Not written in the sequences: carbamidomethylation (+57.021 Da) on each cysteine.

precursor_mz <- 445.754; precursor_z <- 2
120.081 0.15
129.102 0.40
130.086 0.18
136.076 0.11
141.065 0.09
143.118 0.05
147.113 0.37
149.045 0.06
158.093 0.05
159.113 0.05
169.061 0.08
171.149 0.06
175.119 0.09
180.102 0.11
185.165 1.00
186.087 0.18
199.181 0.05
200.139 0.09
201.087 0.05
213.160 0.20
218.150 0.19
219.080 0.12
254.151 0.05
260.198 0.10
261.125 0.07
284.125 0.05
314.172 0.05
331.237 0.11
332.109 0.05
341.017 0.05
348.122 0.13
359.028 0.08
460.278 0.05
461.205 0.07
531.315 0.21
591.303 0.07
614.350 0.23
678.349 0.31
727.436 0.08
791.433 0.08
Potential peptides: {"VLM[Oxidation]AELAK": "near certain, 99%"}
Mods: oxidation on M3 | Chemical formula: C39H71N9O12S | Calculated mass: 889.4943 Da | Bonds covered: 7 of 7 | Observed mass: 889.493 Da | Order not shown by the fragments: none
Peak annotations:
185.165 a2
129.102 y1-H2O
147.113 y1
678.349 y6
614.350 y6-CH4SO
531.315 y5
213.160 b2
218.150 y2
130.086 y1-NH3
348.122 internal M[Oxidation]AE
219.080 internal M[Oxidation]A
331.237 y3
200.139 y2-H2O
791.433 y7
727.436 y7-CH4SO
461.205 internal LM[Oxidation]AE
261.125 internal LM[Oxidation]
314.172 internal AEL
201.087 internal AE
460.278 y4

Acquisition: The proteins were cleaved with trypsin. Instrument = Q Exactive HF; fragmentation = HCD.